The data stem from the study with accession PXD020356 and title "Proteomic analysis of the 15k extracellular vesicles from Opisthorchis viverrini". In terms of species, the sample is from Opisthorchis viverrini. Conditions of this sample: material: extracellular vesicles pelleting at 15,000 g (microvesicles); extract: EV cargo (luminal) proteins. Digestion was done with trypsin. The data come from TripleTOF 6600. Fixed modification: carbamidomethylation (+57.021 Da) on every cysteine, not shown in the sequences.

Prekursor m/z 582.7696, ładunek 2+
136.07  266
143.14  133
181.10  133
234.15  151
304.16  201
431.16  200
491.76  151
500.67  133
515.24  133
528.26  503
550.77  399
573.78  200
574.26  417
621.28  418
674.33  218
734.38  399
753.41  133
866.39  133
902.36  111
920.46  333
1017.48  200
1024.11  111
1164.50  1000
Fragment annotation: 304.16 y2; 621.28 y5; 734.38 y6; 1017.48 y9; 431.16 b4; 181.10 b2-64; 550.77 parent-64(2+); 574.26 parent-17(2+)
Top hit: M[Oxidation]PGELSTEER
Confidence: 90%
Modified residues: oxidation on M1
Elemental formula: C46H77N13O20S
Precursor error: +10.1 ppm
Bonds covered: 4 of 9
From protein: 14-3-3 protein (X801_01867, A0A1S8X717)
Residues: 11-20
Protein's organism: Opisthorchis viverrini
Precursor neutral mass: 1163.525 Da
Order not shown by the fragments: P2-E4, S6-E8, E9-R10